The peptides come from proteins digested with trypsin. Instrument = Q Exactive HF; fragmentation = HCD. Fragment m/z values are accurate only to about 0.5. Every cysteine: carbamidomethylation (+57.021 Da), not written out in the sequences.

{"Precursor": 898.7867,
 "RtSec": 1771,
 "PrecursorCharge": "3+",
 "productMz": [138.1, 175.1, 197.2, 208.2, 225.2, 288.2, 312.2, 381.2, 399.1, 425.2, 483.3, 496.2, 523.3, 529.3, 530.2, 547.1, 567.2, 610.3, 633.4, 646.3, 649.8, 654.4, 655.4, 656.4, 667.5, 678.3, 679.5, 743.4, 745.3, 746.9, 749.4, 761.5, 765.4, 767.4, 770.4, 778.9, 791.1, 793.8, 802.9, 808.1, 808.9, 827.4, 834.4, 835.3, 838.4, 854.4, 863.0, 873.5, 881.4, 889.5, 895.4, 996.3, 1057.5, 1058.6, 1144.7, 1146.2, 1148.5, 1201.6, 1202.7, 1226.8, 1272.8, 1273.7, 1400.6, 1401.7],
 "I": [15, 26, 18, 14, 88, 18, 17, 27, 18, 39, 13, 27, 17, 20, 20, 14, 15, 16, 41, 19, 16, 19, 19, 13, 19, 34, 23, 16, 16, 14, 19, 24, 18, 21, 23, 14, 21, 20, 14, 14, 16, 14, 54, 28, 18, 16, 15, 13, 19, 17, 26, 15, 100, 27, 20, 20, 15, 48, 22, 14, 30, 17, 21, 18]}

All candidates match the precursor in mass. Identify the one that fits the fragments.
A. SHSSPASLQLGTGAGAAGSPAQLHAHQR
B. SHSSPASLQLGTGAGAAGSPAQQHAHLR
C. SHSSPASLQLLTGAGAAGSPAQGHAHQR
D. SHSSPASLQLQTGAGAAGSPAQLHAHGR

Candidate B.

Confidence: firm
Peaks accounted for: y1 at 175.1 | a2 at 197.2 | b2 at 225.2 | y2 at 288.2 | b3 at 312.2 | y6^2 or b4-H2O at 381.2 | b4 at 399.1 | y3 at 425.2 | b5 or y4 at 496.2 | y9^2 at 529.3 | b6 at 567.2 | y5 at 633.4 | b7 at 654.4 | b15-H2O^2 at 667.5 | y6-H2O at 743.4 | b8-H2O at 749.4 | y6 at 761.5 | y16^2 at 765.4 | b8 at 767.4 | y7 at 889.5 | b9 at 895.4 | y9 at 1057.5 | y9+i at 1058.6 | y10 at 1144.7 | b12-H2O or y24^2 at 1148.5 | y11 at 1201.6 | y11+i at 1202.7 | y26-H2O^2 at 1226.8 | y12 at 1272.8 | y12+i at 1273.7 | y14 at 1400.6 | y14+i at 1401.7